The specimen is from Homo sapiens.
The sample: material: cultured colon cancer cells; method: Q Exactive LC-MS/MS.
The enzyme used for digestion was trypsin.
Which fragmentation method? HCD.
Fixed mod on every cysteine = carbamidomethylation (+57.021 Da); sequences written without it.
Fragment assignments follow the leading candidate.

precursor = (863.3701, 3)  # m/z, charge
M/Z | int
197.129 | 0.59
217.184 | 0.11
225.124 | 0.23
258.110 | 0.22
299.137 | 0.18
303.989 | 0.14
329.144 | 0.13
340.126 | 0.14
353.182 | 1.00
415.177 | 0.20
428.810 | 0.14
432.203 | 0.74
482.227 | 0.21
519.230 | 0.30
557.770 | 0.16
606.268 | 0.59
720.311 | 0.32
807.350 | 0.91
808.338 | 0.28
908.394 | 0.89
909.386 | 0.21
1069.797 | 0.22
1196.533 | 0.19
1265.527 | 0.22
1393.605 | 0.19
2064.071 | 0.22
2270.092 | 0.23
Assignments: 432.203: y3, 519.230: y4, 606.268: y5, 720.311: y6, 807.350: y7, 908.394: y8, 1265.527: y11, 225.124: b2, 353.182: b3, 482.227: b4, 415.177: y3-NH3, 197.129: a2, 258.110: int(QE)
Potential peptides: {"[-17.0265]-QLQEDQENNLQDNQTSNSSPCR": "probable"}
Error: +1.7 ppm
Cleavages seen: 10 of 21
Source protein: PHD finger protein 3 (PHF3, Q92576)
Residues whose order the peaks leave open: Q1-L2, D5-Q11, D12-Q14, P20-R22